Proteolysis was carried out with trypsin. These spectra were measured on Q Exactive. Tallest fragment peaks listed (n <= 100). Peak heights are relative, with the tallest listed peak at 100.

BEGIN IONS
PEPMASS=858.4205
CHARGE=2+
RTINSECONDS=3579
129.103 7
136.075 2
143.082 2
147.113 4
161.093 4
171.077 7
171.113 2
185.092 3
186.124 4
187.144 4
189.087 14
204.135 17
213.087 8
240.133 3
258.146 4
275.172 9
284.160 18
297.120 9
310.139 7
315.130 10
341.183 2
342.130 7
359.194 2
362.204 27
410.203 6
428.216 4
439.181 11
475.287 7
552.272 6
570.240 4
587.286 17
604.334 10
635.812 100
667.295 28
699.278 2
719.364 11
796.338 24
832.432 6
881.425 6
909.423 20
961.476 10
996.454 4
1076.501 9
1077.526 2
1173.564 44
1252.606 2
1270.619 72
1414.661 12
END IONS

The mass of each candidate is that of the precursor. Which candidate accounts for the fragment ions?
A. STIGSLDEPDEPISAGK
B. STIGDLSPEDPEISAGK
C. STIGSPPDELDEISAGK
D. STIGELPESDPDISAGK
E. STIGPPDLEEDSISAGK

C

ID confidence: 99%
Peak assignments:
mz,ion
129.103,y1-H2O
147.113,y1
161.093,a2
171.077,b2-H2O
171.113,internal IG
185.092,internal SP
186.124,y2-H2O
189.087,b2
204.135,y2
213.087,internal PD
258.146,y3-NH3
275.172,y3
284.160,b3-H2O
310.139,internal PPD
341.183,b4-H2O
342.130,internal PDE
359.194,b4
362.204,y4
428.216,b5-H2O
439.181,internal PPDE
475.287,y5
570.240,internal PDELD
587.286,y11++
604.334,y6
635.812,y12++
667.295,internal PPDELD
719.364,y7
832.432,y8
961.476,y9
1076.501,y10
1173.564,y11
1252.606,y12-H2O
1270.619,y12
1414.661,y14